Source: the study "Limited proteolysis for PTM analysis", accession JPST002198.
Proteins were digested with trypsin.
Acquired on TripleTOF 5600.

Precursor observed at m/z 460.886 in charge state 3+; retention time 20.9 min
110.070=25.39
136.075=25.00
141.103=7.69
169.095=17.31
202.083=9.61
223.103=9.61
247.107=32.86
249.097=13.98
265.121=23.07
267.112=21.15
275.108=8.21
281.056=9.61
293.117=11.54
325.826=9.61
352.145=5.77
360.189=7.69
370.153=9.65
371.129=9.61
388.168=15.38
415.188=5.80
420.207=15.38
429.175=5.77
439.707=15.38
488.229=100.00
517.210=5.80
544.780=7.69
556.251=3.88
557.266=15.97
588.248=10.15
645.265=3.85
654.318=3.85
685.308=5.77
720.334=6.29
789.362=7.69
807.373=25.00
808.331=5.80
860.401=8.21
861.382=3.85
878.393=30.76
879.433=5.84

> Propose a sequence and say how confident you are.
EYLPASYHEGSK [almost certain]

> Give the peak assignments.
110.070 H immonium
136.075 Y immonium
265.121 a2+
267.112 internal-HE
275.108 b2-H2O+
293.117 b2+
325.826 y9+++
420.207 y4+
439.707 y8++
488.229 y9++
517.210 internal-SYHE
544.780 y10++
556.251 internal-PASYH
557.266 y5+
720.334 y6+
789.362 y7-H2O+
807.373 y7+
860.401 y8-H2O+
861.382 y8-NH3+
878.393 y8+